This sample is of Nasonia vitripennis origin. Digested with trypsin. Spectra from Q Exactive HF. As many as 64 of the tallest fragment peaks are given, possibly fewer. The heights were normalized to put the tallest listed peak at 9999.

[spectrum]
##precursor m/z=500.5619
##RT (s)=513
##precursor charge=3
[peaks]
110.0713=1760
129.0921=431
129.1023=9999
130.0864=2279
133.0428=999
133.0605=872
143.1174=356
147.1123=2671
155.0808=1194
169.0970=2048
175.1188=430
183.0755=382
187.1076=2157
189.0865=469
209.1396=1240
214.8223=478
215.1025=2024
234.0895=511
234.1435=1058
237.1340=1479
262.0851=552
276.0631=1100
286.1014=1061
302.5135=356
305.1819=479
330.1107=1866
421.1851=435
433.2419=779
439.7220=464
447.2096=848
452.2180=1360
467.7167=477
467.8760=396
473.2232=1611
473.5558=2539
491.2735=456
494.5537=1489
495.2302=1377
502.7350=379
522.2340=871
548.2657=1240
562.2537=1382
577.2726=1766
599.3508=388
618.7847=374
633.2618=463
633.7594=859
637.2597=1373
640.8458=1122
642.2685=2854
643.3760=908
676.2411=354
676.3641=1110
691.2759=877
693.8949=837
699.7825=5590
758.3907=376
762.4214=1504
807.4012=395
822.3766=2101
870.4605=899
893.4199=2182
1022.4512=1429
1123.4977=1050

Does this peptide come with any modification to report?
Yes, the peptide is modified: oxidation on M3 and oxidation on M4.

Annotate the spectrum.
129.1023 -> y1-H2O, 130.0864 -> y1-NH3, 147.1123 -> y1, 183.0755 -> b2-NH3, 234.1435 -> y2, 305.1819 -> y3, 330.1107 -> b3-NH3, 433.2419 -> y4, 439.7220 -> y8++, 494.5537 -> precursor-H2O+++, 495.2302 -> y9-NH3++, 548.2657 -> y5, 577.2726 -> y10++, 633.7594 -> b11++, 642.2685 -> y11-NH3++, 676.2411 -> b6-NH3, 676.3641 -> y6, 807.4012 -> y7

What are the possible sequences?
  QAM(ox)M(ox)QAMKDQASK	0.99
Probably co-isolated: VDC(cam)TEAGKDTC(cam)NK [z=3] - 215.1025 -> b2, 421.1851 -> y3, 522.2340 -> y4, 637.2597 -> y5, 822.3766 -> y7, 1022.4512 -> y9, 1123.4977 -> y10